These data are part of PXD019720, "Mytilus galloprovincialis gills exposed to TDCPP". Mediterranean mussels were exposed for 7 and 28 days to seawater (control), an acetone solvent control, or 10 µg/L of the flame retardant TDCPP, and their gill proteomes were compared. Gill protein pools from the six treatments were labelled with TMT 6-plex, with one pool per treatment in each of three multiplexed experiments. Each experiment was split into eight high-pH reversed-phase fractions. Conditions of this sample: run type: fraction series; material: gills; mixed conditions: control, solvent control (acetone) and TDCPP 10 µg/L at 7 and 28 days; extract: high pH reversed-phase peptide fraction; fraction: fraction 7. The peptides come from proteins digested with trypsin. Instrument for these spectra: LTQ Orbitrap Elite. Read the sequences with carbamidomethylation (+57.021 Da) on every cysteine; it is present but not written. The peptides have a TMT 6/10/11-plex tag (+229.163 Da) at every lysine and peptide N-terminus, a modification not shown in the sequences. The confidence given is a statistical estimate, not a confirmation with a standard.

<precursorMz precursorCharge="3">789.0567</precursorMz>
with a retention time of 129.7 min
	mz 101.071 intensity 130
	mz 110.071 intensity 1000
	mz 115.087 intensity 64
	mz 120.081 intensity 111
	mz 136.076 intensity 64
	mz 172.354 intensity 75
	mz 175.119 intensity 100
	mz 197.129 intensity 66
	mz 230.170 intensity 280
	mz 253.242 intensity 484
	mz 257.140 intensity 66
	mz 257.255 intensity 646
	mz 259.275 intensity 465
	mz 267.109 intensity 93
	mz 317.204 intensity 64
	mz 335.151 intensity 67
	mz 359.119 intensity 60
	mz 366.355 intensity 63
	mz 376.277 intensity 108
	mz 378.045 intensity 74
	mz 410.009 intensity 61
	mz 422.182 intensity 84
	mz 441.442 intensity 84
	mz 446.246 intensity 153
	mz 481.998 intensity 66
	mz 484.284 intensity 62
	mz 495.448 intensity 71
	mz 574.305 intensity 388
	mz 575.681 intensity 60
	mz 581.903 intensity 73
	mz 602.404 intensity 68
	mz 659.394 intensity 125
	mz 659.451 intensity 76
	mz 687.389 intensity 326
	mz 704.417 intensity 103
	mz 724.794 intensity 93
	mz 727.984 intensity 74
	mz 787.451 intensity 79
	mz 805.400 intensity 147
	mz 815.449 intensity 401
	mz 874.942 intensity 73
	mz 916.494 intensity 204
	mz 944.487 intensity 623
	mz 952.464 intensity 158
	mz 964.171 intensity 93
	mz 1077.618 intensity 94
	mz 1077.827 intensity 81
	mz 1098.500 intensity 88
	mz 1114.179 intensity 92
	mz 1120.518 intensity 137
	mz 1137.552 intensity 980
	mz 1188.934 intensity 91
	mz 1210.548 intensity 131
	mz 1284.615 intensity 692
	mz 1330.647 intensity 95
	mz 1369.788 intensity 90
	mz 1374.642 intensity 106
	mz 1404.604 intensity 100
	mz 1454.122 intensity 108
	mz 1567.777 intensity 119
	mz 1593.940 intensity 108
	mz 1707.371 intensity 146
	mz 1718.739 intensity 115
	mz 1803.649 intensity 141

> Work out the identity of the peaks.
175.119 = y1 +R, 335.151 = y2 +C, 422.182 = y3 +S, 805.400 = y7, 952.464 = y8 +F, 1137.552 = y10 +GQ, 1284.615 = y11 +F, 317.204 = b1 +S, 446.246 = b2 +E, 574.305 = b3 +Q, 687.389 = b4 +L, 815.449 = b5 +Q, 944.487 = b6 +E, 1120.518 = y10-NH3, 659.394 = a4, 787.451 = a5, 916.494 = a6, 267.109 = EH internal, 101.071 = imm Q, 110.071 = imm H, 120.081 = imm F, 230.170 = intact tag

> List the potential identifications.
SEQLQEHFGQFGNIVSCR [0.99]

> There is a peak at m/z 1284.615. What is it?
m/z 1284.615, ion y11, the last 11 residues (FGQFGNIVSCR), charge 1+.

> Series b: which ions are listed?
b1, b2, b3, b4, b5 and b6.